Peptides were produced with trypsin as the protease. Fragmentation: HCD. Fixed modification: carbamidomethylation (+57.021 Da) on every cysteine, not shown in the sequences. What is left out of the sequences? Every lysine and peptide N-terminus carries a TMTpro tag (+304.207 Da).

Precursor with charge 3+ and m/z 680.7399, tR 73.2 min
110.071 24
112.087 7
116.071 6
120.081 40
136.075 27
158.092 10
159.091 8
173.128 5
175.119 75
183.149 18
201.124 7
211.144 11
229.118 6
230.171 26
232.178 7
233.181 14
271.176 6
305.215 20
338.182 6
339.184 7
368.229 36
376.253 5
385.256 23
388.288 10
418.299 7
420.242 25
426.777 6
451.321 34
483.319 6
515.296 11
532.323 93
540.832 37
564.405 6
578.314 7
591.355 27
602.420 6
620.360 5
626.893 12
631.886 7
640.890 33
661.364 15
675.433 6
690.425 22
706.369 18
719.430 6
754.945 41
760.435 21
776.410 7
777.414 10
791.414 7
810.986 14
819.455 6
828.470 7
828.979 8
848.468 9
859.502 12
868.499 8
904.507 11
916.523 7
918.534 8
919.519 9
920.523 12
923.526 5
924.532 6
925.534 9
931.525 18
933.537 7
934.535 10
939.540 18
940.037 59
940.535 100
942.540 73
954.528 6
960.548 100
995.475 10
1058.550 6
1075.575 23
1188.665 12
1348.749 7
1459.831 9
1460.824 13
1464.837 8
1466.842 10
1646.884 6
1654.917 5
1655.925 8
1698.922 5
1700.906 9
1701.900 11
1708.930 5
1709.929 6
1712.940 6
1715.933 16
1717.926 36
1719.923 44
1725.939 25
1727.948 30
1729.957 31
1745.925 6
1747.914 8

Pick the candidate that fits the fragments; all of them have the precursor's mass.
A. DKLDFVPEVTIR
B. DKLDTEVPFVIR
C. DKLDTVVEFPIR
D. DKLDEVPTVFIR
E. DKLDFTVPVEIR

Answer: C
Matching the b and y ions to the spectrum gives 10 for A, 12 for B, 21 for C, 10 for D and 10 for E.

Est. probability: 99%
Fragment assignments: 960.548 y(8), 532.323 y(4), 175.119 y(1), 942.540 y(8)-18, 754.945 b(8)^2+, 120.081 immonium F, 540.832 b(4)^2+, 368.229 y(3)-17, 640.890 b(6)^2+, 591.355 b(5)^2+, 420.242 b(1), 1075.575 y(9), 385.256 y(3), 690.425 b(7)^2+, 760.435 y(6), 305.215 whole tag, 183.149 PI-28 internal, 661.364 y(5), 810.986 y(11)^2+, 859.502 y(7), 1188.665 y(10), 211.144 PI internal, 515.296 y(4)-17, 158.092 y(1)-17, 868.499 b(10)-17^2+, 828.979 b(9)^2+ M+1, 1655.925 b(9), 933.537 b(11)^2+, 828.470 b(9)^2+, 112.087 immonium R-17, 201.124 TV internal, 631.886 b(6)-18^2+, 229.118 LD internal, 271.176 y(2)-17, 483.319 b(3)^2+, 426.777 b(2)^2+, 1058.550 y(9)-17, 924.532 b(11)-18^2+, 173.128 TV-28 internal